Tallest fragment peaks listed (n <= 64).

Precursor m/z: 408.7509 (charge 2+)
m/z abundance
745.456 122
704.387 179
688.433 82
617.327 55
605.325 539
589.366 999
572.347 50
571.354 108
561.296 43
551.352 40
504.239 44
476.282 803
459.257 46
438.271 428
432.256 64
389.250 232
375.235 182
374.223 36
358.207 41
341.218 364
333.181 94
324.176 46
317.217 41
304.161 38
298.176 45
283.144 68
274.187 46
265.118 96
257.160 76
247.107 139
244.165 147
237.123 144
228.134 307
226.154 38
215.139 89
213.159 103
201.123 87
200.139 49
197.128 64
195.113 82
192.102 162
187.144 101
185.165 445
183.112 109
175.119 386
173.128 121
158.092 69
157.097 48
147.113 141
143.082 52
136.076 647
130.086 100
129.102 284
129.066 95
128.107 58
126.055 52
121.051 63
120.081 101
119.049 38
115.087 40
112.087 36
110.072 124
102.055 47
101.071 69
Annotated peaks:
m/z 589.366: y5
m/z 476.282: y4
m/z 185.165: int(VL-CO)
m/z 175.119: y1
m/z 341.218: b4
m/z 228.134: b3
m/z 129.102: int(GV-CO)
m/z 375.235: y3
m/z 745.456: y7
m/z 173.128: int(TV-CO)
m/z 183.112: int(TV-H2O)
m/z 571.354: y5-H2O
m/z 213.159: int(VL)
m/z 187.144: int(LT-CO)
m/z 129.066: b2
m/z 215.139: int(LT)
m/z 201.123: int(TV)
m/z 688.433: y6
m/z 257.160: y2-NH3
m/z 158.092: y1-NH3
m/z 101.071: a2
m/z 197.128: int(LT-H2O)
m/z 200.139: a3
m/z 157.097: int(GV)
m/z 459.257: y4-NH3
m/z 274.187: y2
m/z 358.207: y3-NH3
m/z 112.087: imm(R-NH3)
Putative peptide: AGVLTTVR 99%
Molecular formula: C35H65N11O11; Monoisotopic mass: 815.4865 Da; Mass error: +0.9 ppm; Share of listed intensity explained: 55%; Bond coverage: 7 of 7; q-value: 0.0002; Protein: FI01414p (Mtr3, Q9VW53); Location: 54-61; Taxon: Drosophila melanogaster; Stretches of unproven order: none

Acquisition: Organism(s): Drosophila melanogaster. Enzymatic digestion was performed using trypsin. Measured on Q Exactive (HCD).